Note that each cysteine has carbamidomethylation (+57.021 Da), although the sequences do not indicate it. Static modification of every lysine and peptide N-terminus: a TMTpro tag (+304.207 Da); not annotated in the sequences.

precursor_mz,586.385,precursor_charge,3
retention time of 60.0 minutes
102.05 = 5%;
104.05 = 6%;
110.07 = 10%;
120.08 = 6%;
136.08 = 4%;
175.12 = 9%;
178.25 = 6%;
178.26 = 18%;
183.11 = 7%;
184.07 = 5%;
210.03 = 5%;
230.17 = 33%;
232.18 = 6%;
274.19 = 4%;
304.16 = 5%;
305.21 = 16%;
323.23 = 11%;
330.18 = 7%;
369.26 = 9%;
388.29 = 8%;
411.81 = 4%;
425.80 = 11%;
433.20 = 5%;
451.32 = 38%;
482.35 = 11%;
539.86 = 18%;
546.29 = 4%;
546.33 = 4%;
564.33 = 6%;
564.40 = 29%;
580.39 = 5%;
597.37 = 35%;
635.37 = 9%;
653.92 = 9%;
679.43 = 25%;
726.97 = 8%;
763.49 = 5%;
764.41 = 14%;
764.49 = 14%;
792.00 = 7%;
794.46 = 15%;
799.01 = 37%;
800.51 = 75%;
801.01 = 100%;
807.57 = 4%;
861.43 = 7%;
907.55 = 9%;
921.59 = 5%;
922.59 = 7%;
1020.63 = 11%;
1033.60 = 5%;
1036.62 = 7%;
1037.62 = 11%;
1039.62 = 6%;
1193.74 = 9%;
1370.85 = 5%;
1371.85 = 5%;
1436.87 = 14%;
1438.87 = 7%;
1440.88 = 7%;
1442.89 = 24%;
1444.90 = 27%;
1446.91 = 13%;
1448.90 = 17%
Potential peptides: {"KLLDDIK": 0.99}
Chemical formula: C62[13C]21H144N12[15N]6O21 | Calculated monoisotopic mass: 1756.1280 Da | Cleavages seen: 6 of 6 | Protein match: Syntaxin-binding protein 3 (Stxbp3, Q60770) | Residues: 572-578 | Residues the ladder does not order: none
What each peak is:
m/z 451.32: y1 +K
m/z 564.40: y2 +I
m/z 679.43: y3 +D
m/z 794.46: y4 +D
m/z 907.55: y5 +L
m/z 1020.63: y6 +L
m/z 369.26: b1 2+ +K
m/z 425.80: b2 2+ +L
m/z 482.35: b3 2+ +L
m/z 539.86: b4 2+ +D
m/z 1193.74: b5 +D
m/z 597.37: b5 2+
m/z 653.92: b6 2+ +I
m/z 305.21: cleaved tag

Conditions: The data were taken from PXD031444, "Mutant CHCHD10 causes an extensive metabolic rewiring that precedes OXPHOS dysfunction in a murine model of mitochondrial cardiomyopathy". Sample species: Mus musculus. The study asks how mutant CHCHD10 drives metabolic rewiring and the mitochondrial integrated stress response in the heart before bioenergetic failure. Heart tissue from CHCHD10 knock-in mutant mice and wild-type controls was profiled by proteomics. Sample conditions: material: heart. Digestion: trypsin. Acquisition details: instrument Orbitrap Fusion Lumos, fragmentation HCD.